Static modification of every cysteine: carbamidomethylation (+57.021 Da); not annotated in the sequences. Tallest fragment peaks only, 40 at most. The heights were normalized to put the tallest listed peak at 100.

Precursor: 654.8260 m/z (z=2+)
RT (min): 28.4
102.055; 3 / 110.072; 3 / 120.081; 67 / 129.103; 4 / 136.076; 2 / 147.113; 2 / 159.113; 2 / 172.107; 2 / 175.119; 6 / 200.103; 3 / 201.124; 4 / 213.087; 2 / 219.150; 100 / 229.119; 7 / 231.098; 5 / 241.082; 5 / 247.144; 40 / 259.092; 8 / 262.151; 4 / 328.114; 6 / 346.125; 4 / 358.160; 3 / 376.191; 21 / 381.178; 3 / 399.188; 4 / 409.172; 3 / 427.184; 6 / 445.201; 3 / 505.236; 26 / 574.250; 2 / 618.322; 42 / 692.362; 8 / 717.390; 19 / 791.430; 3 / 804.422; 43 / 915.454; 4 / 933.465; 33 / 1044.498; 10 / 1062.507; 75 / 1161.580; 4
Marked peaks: {"y1": 175.119, "y2": 262.151, "y5": 618.322, "y6": 717.390, "y9": 1062.507, "y10": 1161.580, "b2": 247.144, "b3": 376.191, "b7": 804.422, "b8": 933.465, "y9-H2O": 1044.498, "b5-H2O": 574.250, "b8-H2O": 915.454, "a2": 219.150, "internal VE-CO": 201.124, "internal VE": 229.119, "internal EE-CO": 231.098, "internal EE-H2O": 241.082, "internal EE": 259.092, "internal EES-H2O": 328.114, "internal EES": 346.125, "internal VEE": 358.160, "internal VEES": 445.201, "immonium E": 102.055, "immonium F": 120.081}
Candidates, best first: {"FVEESVIENSR": "99%"}
Formula: C56H89N15O21; Theoretical neutral mass: 1307.6357 Da; Precursor mass error: +1.3 ppm; Explained intensity: 88%; Bonds covered: 9 of 10; Organism: Photorhabdus laumondii; Residues the ladder does not order: E4-S5

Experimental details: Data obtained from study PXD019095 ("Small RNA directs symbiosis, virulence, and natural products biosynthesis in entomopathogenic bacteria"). Organism: Photorhabdus laumondii. The study examines how the Hfq-dependent small RNA ArcZ controls specialized metabolite production in entomopathogenic bacteria by base-pairing with the mRNA of the repressor HexA. Label-free proteomics of bacterial cell pellets was used alongside transcriptomics to describe the regulon. The sample was digested using trypsin. Instrument = Q Exactive.